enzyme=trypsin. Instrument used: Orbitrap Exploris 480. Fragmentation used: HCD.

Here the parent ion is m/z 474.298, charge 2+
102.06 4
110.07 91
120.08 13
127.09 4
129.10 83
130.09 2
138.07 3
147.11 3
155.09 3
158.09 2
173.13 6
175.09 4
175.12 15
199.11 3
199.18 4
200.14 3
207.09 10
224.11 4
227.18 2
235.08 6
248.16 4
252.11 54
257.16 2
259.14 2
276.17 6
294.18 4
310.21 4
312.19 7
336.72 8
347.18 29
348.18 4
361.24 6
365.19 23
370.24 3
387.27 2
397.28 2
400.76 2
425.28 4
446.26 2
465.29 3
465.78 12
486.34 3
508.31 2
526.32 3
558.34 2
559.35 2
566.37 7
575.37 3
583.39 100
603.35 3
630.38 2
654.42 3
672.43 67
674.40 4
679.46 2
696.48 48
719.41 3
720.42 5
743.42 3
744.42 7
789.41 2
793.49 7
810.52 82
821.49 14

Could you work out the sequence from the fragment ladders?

The neutral mass is 946.581 Da for the 2+ precursor at m/z 474.298.

In the y series, reading runs from the C-terminus and begins at water plus a proton (19.018):
y1 175.12: +156.10 = R
y3 387.27: +212.15 = a gap consistent with L/I + V
y4 486.34: +99.07 = V
y5 583.39: +97.05 = P
y6 696.48: +113.09 = L/I
y7 810.52: +114.04 = N
Last y -> MH+ (whole peptide): 137.07 = H

The b-ion series, read from the N-terminus, with a start of 1.007 (one proton):
b2 252.11: +251.10 = a gap consistent with H + N
b3 365.19: +113.08 = L/I
b(n) 674.40: +309.21 = a stretch that the mass alone does not identify
Delta (MH+ - H2O - last b): 255.18 = a gap consistent with R + V

b 674.40 plus y 387.27 differs from the neutral mass plus two protons by 113.07 = L/I
b 674.40 plus y 175.12 differs from the neutral mass plus two protons by 99.08 = V

Spectrum assigned to HNIPVLVR (calc. 946.571 Da). The steps do not tell L from I, so the letters chosen there are not shown by the ladders.

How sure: highly likely, 90%
Assignments: 110.07 -> imm(H), 158.09 -> y1-NH3, 175.12 -> y1, 224.11 -> a2, 235.08 -> b2-NH3, 252.11 -> b2, 257.16 -> y2-NH3, 310.21 -> internal IPV, 347.18 -> b3-H2O, 365.19 -> b3, 370.24 -> y3-NH3, 387.27 -> y3, 465.29 -> precursor-H2O++, 465.78 -> precursor-NH3++, 486.34 -> y4, 566.37 -> y5-NH3, 583.39 -> y5, 674.40 -> b6, 679.46 -> y6-NH3, 696.48 -> y6, 793.49 -> y7-NH3, 810.52 -> y7